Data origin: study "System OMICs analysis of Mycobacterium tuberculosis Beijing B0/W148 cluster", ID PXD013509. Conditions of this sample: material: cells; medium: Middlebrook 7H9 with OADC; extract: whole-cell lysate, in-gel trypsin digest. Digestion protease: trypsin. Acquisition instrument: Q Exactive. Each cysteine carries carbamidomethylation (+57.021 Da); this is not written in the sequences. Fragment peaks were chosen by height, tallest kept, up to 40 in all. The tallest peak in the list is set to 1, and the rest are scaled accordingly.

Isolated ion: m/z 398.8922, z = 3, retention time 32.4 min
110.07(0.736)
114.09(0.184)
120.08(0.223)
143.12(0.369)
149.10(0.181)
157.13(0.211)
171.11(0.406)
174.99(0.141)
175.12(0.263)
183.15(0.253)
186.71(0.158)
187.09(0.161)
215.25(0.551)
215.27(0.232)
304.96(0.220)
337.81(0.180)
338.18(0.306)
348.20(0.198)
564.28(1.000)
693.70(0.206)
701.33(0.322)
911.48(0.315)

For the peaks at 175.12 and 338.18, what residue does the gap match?
The gap is 163.06, which matches tyrosine (Y), residue mass 163.06.

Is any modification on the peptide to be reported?
The answer is no.

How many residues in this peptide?
Residues: 10.

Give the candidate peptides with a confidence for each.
{"VALPLHPEYR": "high, 99%"}

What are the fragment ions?
y4 = 564.28, immonium H = 110.07, b2 = 171.11, a2 = 143.12, y5 = 701.33, y7 = 911.48, y2 = 338.18, y1 = 175.12

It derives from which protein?
Nitrate reductase subunit beta (narH, A0AB33T204), residues 340 to 349; number of other genes with the same peptide: 1.

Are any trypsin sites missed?
The peptide contains none.

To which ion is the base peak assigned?
The m/z 564.28 peak is y4, meaning the last 4 residues (PEYR), charge 1+.

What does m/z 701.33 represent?
m/z 701.33 corresponds to y5, i.e. the last 5 residues (HPEYR), charge 1+.